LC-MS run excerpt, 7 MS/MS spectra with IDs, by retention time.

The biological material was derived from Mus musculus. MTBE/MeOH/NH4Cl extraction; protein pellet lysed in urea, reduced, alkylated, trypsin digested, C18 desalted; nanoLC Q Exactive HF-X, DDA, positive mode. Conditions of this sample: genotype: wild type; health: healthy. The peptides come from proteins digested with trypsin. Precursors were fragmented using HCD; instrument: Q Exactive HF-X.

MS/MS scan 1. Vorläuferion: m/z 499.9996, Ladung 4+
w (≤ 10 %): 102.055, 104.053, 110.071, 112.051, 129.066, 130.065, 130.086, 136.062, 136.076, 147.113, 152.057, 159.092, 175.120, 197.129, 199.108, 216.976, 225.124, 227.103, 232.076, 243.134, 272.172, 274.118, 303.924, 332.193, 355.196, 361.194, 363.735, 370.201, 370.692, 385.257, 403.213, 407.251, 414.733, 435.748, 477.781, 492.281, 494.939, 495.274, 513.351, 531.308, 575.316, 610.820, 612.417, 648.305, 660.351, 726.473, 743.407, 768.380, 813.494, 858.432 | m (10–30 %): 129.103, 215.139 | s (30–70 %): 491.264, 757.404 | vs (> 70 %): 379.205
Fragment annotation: 147.113 y1 | 332.193 y3 | 743.407 y7 | 858.432 y8 | 610.820 y11^2 | 361.194 b3 | 648.305 b6 | 129.103 y1-H2O | 130.086 y1-NH3 | 102.055 immonium E | 104.053 immonium M | 136.076 immonium Y
Call: MKTATDEAYKDPSNLQGK
Confidence in the match: 90%
Modifications: none; Share of listed intensity explained: 9%; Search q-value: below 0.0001; Protein: Spectrin alpha chain, non-erythrocytic 1 (Sptan1, P16546); Residues whose order the peaks leave open: M1-T3, A4-D6, A8-K10, P12-L15, Q16-G17
Probable co-eluting peptide: ELPEKMPR/2 at m/z 500.27, with 175.120 y1 | 243.134 b2 | 272.172 y2 | 403.213 y3 | 531.308 y4 | 660.351 y5 | 757.404 y6

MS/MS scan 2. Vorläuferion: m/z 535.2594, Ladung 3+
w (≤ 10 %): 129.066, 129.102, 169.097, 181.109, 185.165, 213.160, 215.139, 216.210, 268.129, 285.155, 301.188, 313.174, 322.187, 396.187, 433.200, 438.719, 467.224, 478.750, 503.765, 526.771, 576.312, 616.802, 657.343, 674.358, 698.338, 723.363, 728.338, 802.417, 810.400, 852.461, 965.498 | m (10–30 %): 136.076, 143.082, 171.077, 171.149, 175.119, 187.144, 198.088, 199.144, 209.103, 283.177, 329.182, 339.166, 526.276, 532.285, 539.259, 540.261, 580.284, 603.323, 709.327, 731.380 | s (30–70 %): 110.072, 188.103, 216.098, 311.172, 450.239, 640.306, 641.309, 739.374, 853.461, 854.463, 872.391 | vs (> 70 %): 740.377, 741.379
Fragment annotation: 175.119 y1 | 576.312 y5 | 739.374 y6 | 438.719 y7^2 | 616.802 y11^2 | 698.338 y12^2 | 209.103 b2 | 728.338 b7 | 433.200 b8^2 | 181.109 a2 | 110.072 immonium H | 136.076 immonium Y
Call: HAYGLGEHYNSVTR
Confidence in the match: 90%
Modifications: none; Share of listed intensity explained: 13%; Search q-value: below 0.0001; Protein: Deubiquitinase OTUD6B (Otud6b, Q8K2H2); Residues whose order the peaks leave open: H1-A2, G4-E7, N10-T13
Probable co-eluting peptide: NTIVTSYNR/2 at m/z 534.28, with 216.098 b2 | 329.182 b3 | 539.259 y4 | 640.306 y5 | 852.461 y7

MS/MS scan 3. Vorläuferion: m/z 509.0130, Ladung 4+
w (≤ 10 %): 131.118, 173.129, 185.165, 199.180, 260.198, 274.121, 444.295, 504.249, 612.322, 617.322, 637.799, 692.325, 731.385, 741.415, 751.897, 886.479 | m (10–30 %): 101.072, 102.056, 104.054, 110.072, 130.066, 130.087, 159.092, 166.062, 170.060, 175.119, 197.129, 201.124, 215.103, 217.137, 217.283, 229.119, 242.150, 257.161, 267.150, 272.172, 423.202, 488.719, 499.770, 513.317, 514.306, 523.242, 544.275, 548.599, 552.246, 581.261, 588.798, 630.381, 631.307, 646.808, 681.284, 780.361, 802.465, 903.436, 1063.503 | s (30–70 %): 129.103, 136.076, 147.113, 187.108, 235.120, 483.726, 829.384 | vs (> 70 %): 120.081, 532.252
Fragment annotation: 175.119 y1 | 513.317 y4 | 257.161 y4^2 | 886.479 y7 | 751.897 y12^2 | 274.121 b2 | 101.072 immonium Q | 102.056 immonium E | 104.054 immonium M | 110.072 immonium H
Call: IC[Carbamidomethyl]GSLTLQHHMLEPIQR
Confidence in the match: 90%
Modifications: carbamidomethylation on C2; Share of listed intensity explained: 14%; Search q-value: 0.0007; Protein: FYVE, RhoGEF and PH domain-containing protein 4 (Fgd4, Q91ZT5); Residues whose order the peaks leave open: I1-C2, G3-L5, T6-H10, M11-E13, P14-Q16

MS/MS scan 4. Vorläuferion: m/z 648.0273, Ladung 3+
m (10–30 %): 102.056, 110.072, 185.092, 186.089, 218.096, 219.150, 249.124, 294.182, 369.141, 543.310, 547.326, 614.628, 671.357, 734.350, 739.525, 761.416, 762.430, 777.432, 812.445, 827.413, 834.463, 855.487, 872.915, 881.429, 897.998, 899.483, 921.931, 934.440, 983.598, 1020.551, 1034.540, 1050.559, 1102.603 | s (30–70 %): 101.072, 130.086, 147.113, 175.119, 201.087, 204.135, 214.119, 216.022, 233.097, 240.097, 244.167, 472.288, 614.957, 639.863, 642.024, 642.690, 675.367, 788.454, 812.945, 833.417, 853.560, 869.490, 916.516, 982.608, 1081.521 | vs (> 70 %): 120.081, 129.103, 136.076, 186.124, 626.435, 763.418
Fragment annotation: 147.113 y1 | 675.367 y6 | 788.454 y7 | 916.516 y8 | 1102.603 y10 | 812.445 b14^2 | 129.103 y1-H2O | 130.086 y1-NH3 | 543.310 y5-NH3 | 899.483 y8-NH3 | 834.463 y15-H2O^2 | 240.097 b2-NH3 | 369.141 b3-NH3 | 101.072 a1 | 642.024 precursor-H2O^3 | 102.056 immonium E
Call: QQELNKVSVQLDQLTAK
Confidence in the match: 90%
Modifications: none; Share of listed intensity explained: 26%; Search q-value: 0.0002; Protein: Early endosome antigen 1 (Eea1, Q8BL66); Residues whose order the peaks leave open: Q1-V7, S8-V9, D12-L14, T15-A16

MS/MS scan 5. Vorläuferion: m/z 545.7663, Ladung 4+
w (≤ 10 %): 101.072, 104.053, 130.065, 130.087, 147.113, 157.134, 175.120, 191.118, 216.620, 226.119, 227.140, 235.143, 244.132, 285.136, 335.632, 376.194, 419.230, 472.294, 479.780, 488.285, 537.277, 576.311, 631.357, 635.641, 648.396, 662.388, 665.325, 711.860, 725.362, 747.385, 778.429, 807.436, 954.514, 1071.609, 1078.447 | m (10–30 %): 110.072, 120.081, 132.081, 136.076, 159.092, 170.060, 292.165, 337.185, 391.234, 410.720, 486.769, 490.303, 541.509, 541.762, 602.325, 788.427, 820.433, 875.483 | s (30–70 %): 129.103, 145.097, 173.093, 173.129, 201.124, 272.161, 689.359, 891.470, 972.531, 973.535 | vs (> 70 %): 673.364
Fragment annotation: 175.120 y1 | 602.325 y5 | 689.359 y6 | 788.427 y7 | 711.860 y12^2 | 747.385 y13^2 | 665.325 y17^3 | 541.509 precursor-NH3^4 | 101.072 immonium Q | 110.072 immonium H | 136.076 immonium Y | 159.092 immonium W | 541.762 precursor-NH3^4+i
Call: WAEYHADIYDKVSGELQR
Confidence in the match: 90%
Modifications: none; Share of listed intensity explained: 17%; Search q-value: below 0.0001; Protein: 14 kDa phosphohistidine phosphatase (Phpt1, Q9DAK9); Residues whose order the peaks leave open: A2-H5, D7-K11, G14-Q17
Probable co-eluting peptide: TAVYKVPPFTFHVK/3 at m/z 545.31, with 147.113 y1 | 173.093 b2 | 272.161 b3 | 631.357 y5 | 662.388 b6 | 778.429 y6 | 875.483 y7 | 972.531 y8

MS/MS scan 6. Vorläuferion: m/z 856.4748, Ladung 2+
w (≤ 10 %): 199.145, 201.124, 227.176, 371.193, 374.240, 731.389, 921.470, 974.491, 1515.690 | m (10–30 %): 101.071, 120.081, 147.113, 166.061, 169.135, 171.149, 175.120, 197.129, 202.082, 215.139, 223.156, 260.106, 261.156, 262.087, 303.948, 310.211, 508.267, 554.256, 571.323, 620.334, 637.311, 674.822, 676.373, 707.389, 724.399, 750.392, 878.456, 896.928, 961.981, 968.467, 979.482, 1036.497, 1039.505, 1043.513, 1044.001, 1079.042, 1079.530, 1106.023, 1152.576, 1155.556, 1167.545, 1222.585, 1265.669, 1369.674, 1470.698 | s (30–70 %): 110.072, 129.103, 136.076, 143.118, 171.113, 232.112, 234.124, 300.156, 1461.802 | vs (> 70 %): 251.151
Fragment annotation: 175.120 y1 | 554.256 y4 | 968.467 y8 | 1039.505 y9 | 1152.576 y10 | 1265.669 y11 | 1461.802 y13 | 731.389 y13^2 | 251.151 b2 | 223.156 a2 | 310.211 PVI internal | 110.072 immonium H | 136.076 immonium Y
Call: LHPVILASIVDSYER
Confidence in the match: 99%
Modifications: none; Share of listed intensity explained: 29%; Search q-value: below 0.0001; Protein: Eukaryotic translation initiation factor 3 subunit F (Eif3f, Q9DCH4); Residues whose order the peaks leave open: L1-H2, P3-V4, S8-D11, S12-E14

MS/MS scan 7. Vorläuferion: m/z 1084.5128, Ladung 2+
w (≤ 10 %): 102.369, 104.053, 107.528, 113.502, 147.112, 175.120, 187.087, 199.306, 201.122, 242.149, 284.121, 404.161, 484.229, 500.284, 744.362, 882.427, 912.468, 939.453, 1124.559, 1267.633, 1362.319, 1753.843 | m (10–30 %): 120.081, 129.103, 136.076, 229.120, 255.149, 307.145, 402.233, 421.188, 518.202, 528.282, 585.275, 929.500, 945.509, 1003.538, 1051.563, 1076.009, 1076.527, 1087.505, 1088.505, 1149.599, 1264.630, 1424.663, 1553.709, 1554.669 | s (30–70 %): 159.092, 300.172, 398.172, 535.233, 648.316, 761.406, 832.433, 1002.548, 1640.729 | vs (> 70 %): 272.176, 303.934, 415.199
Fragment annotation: 147.112 y1 | 307.145 y2 | 421.188 y3 | 535.233 y4 | 648.316 y5 | 761.406 y6 | 832.433 y7 | 945.509 y8 | 1002.548 y9 | 1149.599 y10 | 1264.630 y11 | 1424.663 y12 | 1553.709 y13 | 1640.729 y14 | 1753.843 y15 | 300.172 b2 | 415.199 b3 | 528.282 b4 | 744.362 b6 | 129.103 y1-H2O | 404.161 y3-NH3 | 518.202 y4-NH3 | 272.176 a2 | 500.284 a4 | 1076.009 precursor-NH3^2 | 201.122 LS internal | 229.120 ID internal | 242.149 GLA internal | 120.081 immonium F | 159.092 immonium W
Call: WIDLSEC[Carbamidomethyl]DFGLALLNNC[Carbamidomethyl]K
Confidence in the match: 99%
Modifications: carbamidomethylation on C7 and carbamidomethylation on C17; Share of listed intensity explained: 66%; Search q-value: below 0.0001; Protein: Alpha-mannosidase 2C1 (Man2c1, Q91W89); Residues whose order the peaks leave open: W1-I2